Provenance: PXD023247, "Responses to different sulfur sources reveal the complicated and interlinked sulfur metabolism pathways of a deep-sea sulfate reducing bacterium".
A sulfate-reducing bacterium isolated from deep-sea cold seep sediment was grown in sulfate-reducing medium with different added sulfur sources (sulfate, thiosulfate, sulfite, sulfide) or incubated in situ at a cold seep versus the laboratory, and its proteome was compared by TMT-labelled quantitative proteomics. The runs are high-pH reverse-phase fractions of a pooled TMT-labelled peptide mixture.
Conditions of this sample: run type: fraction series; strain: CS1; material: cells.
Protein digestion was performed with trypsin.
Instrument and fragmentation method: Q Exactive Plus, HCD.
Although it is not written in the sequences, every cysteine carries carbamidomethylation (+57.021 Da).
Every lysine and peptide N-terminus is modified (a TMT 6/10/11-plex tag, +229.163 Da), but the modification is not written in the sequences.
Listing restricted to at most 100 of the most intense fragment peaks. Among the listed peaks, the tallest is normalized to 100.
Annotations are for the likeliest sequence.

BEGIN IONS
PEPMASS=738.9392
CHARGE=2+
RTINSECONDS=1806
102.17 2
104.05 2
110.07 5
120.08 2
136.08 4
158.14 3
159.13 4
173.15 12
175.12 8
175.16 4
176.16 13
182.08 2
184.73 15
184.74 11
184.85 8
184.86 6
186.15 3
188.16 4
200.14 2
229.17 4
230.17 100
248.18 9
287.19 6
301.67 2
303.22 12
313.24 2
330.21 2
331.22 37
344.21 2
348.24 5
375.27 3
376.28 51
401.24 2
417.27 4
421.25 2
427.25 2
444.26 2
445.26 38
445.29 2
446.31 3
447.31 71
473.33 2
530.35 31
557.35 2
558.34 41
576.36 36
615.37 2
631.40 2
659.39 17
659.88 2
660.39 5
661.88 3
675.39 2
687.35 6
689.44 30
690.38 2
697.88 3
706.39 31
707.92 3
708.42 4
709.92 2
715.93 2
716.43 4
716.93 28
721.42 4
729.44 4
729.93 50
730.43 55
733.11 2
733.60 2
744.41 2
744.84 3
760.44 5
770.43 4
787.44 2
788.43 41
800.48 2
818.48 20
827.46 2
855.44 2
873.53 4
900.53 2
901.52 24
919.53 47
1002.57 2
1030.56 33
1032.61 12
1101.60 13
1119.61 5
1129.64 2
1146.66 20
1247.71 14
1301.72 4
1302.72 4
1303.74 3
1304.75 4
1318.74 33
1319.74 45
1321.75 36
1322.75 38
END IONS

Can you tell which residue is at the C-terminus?
K, lysine.

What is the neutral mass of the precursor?
M = (m/z − 1.00728) × 2 = 1475.864 Da.

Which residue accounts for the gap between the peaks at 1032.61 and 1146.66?
The gap equals 114.05 and corresponds to asparagine (N), which has a residue mass of 114.04.

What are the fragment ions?
230.17 whole tag, 303.22 a1, 331.22 b1, 376.28 y1, 401.24 y5-NH3++, 417.27 a2, 427.25 b2-H2O, 445.26 b2, 447.31 y2, 530.35 a3, 558.34 b3, 576.36 y3, 631.40 a4, 659.39 b4, 689.44 y4, 729.93 precursor-H2O++, 730.43 precursor-NH3++, 760.44 a5, 770.43 b5-H2O, 788.43 b5, 800.48 y5-H2O, 818.48 y5, 901.52 b6, 919.53 y6, 1030.56 b7, 1032.61 y7, 1101.60 b8, 1146.66 y8

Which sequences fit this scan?
TNITEIEAK
Confidence: firm
Lower-ranked matches: nothing close

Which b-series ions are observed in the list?
b1, b2, b3, b4, b5, b6, b7 and b8.

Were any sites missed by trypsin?
It has none.